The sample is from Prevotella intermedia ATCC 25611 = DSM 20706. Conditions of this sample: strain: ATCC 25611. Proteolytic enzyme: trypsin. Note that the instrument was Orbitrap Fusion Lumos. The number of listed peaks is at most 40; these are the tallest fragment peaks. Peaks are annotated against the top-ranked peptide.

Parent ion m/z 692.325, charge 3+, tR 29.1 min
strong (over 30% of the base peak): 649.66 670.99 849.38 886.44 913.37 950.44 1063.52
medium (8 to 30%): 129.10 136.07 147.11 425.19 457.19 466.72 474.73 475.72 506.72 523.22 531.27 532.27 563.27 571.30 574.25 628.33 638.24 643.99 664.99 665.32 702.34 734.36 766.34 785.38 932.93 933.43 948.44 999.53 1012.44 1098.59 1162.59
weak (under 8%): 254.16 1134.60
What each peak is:
* 147.11 = y1+
* 913.37 = y7+
* 457.19 = y7++
* 1012.44 = y8+
* 506.72 = y8++
* 563.27 = y9++
* 254.16 = b2+
* 571.30 = b5+
* 734.36 = b6+
* 950.44 = b8+
* 475.72 = b8++
* 1063.52 = b9+
* 532.27 = b9++
* 1162.59 = b10+
* 129.10 = y1-H2O+
* 886.44 = b8-CH4SO+
* 466.72 = b8-H2O++
* 999.53 = b9-CH4SO+
* 1098.59 = b10-CH4SO+
* 1134.60 = a10+
* 670.99 = precursor-CH4SO+++
* 136.07 = imm(Y)
Rank 1: RPGLM[+15.9949]YTDLVMKDM[+31.9898]NDK
P(correct): 25%
Other contenders: RPGLM[+15.9949]YTDLVM[+31.9898]KDMNDK (10%)
Neutral mass: 2073.953 Da